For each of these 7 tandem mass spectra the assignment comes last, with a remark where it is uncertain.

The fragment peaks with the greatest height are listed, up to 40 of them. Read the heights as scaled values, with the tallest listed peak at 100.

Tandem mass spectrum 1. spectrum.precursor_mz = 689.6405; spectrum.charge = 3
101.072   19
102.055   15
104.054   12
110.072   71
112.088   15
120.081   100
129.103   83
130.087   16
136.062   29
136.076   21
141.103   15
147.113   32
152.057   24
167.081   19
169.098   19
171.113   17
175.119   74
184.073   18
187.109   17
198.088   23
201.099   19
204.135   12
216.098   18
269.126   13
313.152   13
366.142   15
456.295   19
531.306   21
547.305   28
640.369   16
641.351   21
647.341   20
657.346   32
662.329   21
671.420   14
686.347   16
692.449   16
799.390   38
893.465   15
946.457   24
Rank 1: GGSQANT[Phospho]PTNLFHDAGLMR - about even; GGS[Phospho]QANTPTNLFHDAGLMR - about even
The site of the modification is ambiguous.
Peak assignments for the first candidate:
- 101.072: imm Q
- 104.054: imm M
- 110.072: imm H
- 112.088: imm R-NH3
- 120.081: imm F
- 175.119: y1
- 184.073: b3-H2O
- 313.152: internal PTN
- 547.305: y5
- 662.329: y6
- 686.347: y12++
- 799.390: y7
- 946.457: y8

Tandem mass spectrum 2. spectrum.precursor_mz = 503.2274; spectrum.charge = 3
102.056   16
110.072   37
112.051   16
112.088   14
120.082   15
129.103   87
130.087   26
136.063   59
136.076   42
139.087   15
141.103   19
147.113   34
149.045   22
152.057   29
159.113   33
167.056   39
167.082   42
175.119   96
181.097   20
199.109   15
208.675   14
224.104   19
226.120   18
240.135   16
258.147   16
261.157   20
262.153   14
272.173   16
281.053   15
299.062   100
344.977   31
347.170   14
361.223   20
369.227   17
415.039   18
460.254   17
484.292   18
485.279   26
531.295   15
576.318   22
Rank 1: QRSLS[Phospho]VT[Phospho]SQVSR - about even; QRSLSVT[Phospho]S[Phospho]QVSR - less likely; QRS[Phospho]LSVT[Phospho]SQVSR - less likely; QRSLS[Phospho]VTS[Phospho]QVSR - less likely
The site of the modification is ambiguous.
Peak assignments for the first candidate:
- 112.088: imm R-NH3
- 175.119: y1
- 262.153: y2
- 361.223: y3
- 485.279: b4
- 576.318: y5

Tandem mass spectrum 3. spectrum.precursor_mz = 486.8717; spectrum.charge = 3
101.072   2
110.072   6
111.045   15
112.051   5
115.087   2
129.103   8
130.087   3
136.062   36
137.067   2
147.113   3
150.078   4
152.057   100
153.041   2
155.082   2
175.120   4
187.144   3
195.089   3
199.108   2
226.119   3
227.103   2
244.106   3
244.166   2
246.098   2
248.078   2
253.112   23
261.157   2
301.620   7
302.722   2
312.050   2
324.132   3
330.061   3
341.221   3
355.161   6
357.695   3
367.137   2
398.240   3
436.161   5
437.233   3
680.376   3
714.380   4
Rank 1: HGGDS[Phospho]PNPEQVNK - highly likely
Calculated monoisotopic mass: 1457.5936 Da
Cleavages seen: 5 of 12
Residues the ladder does not order: H1-G2, G3-D4, S5-N7, P8-V11
Peak assignments:
- 101.072: imm Q
- 110.072: imm H
- 129.103: y1-H2O
- 130.087: y1-NH3
- 147.113: y1
- 195.089: b2
- 261.157: y2
- 324.132: b7-H3PO4++
- 357.695: y6++
- 367.137: b4
- 436.161: b5-H3PO4
- 714.380: y6

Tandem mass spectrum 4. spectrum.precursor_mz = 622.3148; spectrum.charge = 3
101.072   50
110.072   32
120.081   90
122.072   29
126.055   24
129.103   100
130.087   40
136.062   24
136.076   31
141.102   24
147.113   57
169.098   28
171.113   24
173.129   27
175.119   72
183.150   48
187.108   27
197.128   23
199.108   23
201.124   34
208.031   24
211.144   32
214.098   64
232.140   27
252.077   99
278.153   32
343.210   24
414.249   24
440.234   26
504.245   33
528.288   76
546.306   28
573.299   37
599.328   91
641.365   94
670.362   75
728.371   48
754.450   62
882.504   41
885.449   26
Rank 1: ERELLLQNTAANAVS[Phospho]R - almost certain
Calculated monoisotopic mass: 1863.9204 Da
Cleavages seen: 5 of 15
Residues the ladder does not order: E1-L4, N8-S15
Peak assignments:
- 101.072: imm Q
- 175.119: y1
- 343.210: y3-H3PO4
- 414.249: y4-H3PO4
- 528.288: b4
- 599.328: y6-H3PO4
- 641.365: b5
- 670.362: y7-H3PO4
- 754.450: b6
- 882.504: b7
- 885.449: y9-H3PO4

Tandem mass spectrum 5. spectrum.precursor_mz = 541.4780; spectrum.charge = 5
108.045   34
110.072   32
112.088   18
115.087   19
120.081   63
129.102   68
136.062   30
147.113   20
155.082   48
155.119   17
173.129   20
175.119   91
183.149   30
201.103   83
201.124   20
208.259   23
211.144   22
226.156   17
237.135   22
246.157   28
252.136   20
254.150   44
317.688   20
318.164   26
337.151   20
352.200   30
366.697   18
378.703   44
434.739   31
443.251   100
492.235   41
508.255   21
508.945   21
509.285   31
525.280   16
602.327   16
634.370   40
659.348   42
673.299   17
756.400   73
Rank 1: ASRGS[Phospho]PPPPETPIVEPGVVPGGGIEAR - more likely than not; AS[Phospho]RGSPPPPETPIVEPGVVPGGGIEAR - less likely; ASRGSPPPPET[Phospho]PIVEPGVVPGGGIEAR - less likely
The site of the modification is ambiguous.
Peak assignments for the first candidate:
- 112.088: imm R-NH3
- 175.119: y1
- 246.157: y2
- 254.150: internal PGV
- 318.164: b7-H3PO4++
- 366.697: b8-H3PO4++
- 378.703: y8++
- 602.327: y6
- 659.348: y7
- 756.400: y8

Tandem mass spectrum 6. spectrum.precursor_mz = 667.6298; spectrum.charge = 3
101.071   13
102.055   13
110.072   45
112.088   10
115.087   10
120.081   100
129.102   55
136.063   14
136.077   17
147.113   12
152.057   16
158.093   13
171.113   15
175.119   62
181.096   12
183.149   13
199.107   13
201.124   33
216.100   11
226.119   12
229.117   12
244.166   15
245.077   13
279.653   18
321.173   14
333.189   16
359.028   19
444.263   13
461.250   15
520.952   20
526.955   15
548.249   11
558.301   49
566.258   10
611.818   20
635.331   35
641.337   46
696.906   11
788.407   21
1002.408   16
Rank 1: EDLAHYSADLFT[Phospho]PQSAR - almost certain
Calculated monoisotopic mass: 1999.8677 Da
Cleavages seen: 7 of 16
Residues the ladder does not order: E1-D2, L3-H5, Y6-D9, L10-T12, S15-A16
Peak assignments:
- 101.071: imm Q
- 102.055: a1
- 110.072: imm H
- 112.088: imm R-NH3
- 120.081: imm F
- 136.077: imm Y
- 158.093: y1-NH3
- 175.119: y1
- 201.124: internal DL-CO
- 216.100: internal QS
- 226.119: internal PQ
- 229.117: internal DL
- 245.077: b2
- 279.653: y5++
- 321.173: y6-H3PO4++
- 333.189: y3
- 461.250: y4
- 548.249: b5-H2O
- 558.301: y5
- 566.258: b5
- 641.337: y6-H3PO4
- 788.407: y7-H3PO4
- 1002.408: b9

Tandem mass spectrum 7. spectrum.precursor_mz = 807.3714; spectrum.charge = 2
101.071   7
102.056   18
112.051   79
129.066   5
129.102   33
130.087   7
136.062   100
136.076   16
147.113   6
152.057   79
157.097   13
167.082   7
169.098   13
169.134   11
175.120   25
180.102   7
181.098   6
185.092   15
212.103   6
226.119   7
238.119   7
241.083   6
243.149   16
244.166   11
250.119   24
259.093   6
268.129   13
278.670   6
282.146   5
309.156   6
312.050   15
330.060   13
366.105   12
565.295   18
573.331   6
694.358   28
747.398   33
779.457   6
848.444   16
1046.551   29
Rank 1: TTPST[Phospho]PTTPLSSTSR - about even; TT[Phospho]PSTPTTPLSSTSR - less likely; T[Phospho]TPSTPTTPLSSTSR - less likely
The site of the modification is ambiguous.
Peak assignments for the first candidate:
- 175.120: y1
- 185.092: b2-H2O
- 282.146: b3-H2O
- 565.295: y11-H3PO4++
- 747.398: y7
- 848.444: y8
- 1046.551: y10

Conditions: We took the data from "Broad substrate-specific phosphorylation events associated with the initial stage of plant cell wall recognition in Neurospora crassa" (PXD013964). The sample material stems from Neurospora crassa. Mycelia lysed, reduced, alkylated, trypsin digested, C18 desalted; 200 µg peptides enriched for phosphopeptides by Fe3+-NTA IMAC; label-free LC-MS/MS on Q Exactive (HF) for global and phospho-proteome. Protein digestion was performed with trypsin.